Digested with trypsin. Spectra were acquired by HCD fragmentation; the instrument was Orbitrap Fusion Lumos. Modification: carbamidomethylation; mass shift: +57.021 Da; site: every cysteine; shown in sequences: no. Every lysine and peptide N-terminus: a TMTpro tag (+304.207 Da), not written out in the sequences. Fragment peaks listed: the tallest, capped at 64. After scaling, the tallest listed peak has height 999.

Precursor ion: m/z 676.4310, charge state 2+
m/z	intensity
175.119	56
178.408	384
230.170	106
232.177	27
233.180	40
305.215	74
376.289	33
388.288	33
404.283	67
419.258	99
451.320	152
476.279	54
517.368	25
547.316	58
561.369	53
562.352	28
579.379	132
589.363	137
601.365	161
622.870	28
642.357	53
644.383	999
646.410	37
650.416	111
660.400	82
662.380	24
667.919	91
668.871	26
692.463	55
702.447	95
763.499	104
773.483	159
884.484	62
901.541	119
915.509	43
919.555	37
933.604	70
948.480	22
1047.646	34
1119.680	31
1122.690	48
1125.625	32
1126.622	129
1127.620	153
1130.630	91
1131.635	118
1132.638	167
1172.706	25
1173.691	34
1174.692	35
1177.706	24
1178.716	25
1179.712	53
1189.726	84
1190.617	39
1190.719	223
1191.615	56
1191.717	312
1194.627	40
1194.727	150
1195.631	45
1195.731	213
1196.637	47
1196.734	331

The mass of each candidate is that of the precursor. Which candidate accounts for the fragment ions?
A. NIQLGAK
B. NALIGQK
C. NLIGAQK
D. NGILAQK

Result: D, NGILAQK.

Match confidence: 99%
What each peak is: 305.215 whole tag, 419.258 b1, 451.320 y1, 476.279 b2, 561.369 a3, 562.352 y2-NH3, 579.379 y2, 589.363 b3, 650.416 y3, 667.919 precursor-NH3 2+, 702.447 b4, 763.499 y4, 773.483 b5, 901.541 b6, 933.604 y6